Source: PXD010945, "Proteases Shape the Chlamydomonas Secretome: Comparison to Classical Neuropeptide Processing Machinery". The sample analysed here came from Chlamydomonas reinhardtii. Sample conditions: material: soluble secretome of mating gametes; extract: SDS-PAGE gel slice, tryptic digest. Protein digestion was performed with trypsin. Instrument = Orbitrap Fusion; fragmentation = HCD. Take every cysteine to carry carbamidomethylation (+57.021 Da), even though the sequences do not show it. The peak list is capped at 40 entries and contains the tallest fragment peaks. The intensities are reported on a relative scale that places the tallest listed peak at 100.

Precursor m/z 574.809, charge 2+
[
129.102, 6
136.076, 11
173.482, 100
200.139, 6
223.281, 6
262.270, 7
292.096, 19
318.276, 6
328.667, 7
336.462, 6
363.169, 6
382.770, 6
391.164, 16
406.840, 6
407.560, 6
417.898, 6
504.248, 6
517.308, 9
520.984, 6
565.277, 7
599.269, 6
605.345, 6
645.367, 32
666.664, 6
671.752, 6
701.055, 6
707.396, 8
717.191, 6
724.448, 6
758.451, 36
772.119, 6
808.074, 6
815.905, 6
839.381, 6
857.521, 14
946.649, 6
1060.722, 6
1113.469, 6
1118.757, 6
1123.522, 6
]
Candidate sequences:
1. SGM[Oxidation]VIQTLQR	high
Modified residues: oxidation on M3
Formula: C47H85N15O16S
Share of listed intensity explained: 31%
Bond coverage: 4 of 9
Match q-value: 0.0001
From protein: 2-C-methyl-D-erythritol 4-phosphate cytidylyltransferase, chloroplastic (CHLRE_16g679669v5, A8JAC5)
Precursor neutral mass: 1147.603 Da
Residues whose order the peaks leave open: S1-M3, T7-R10
Peak assignments: 292.096 (b3+), 363.169 (a4+), 391.164 (b4+), 504.248 (b5+), 517.308 (y4+), 645.367 (y5+), 758.451 (y6+), 857.521 (y7+)